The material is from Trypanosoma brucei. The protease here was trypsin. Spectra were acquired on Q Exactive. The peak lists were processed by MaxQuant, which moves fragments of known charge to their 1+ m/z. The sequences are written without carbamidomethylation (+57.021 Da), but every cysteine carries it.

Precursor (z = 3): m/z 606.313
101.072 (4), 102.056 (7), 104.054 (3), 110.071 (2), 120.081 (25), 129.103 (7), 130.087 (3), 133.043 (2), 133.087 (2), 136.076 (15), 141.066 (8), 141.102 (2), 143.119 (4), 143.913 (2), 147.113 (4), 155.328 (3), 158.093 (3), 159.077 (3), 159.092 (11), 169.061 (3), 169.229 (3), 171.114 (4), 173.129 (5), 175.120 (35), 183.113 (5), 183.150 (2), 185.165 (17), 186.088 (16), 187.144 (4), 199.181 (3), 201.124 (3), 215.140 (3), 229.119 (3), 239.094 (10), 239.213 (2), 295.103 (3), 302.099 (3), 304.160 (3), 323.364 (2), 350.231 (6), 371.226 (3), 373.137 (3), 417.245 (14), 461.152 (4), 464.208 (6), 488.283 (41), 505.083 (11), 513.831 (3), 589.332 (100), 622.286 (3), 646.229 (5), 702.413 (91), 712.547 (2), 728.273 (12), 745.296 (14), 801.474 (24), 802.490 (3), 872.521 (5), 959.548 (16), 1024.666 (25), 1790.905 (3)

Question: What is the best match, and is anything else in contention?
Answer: ANSDEEVLSAVITALER
Confidence: confident, 99%

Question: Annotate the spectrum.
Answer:
| m/z | ion |
|---|---|
| 102.056 | E immonium |
| 141.066 | SA-H2O internal |
| 143.119 | AV-CO internal |
| 158.093 | a2 |
| 159.077 | SA internal |
| 169.061 | b2-NH3 |
| 171.114 | AV internal |
| 173.129 | LS-CO internal |
| 175.120 | y1 |
| 183.113 | LS-H2O internal |
| 186.088 | b2 |
| 187.144 | IT-CO internal |
| 201.124 | LS internal |
| 215.140 | IT internal |
| 229.119 | EV internal |
| 304.160 | y2 |
| 371.226 | VLSA internal |
| 417.245 | y3 |
| 461.152 | SDEE internal |
| 488.283 | y4 |
| 589.332 | y5 |
| 646.229 | b6 |
| 702.413 | y6 |
| 728.273 | b7-NH3 |
| 745.296 | b7 |
| 801.474 | y7 |
| 872.521 | y8 |
| 959.548 | y9 |

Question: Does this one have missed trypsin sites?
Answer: It has none.

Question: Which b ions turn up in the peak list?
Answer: b2, b6 and b7.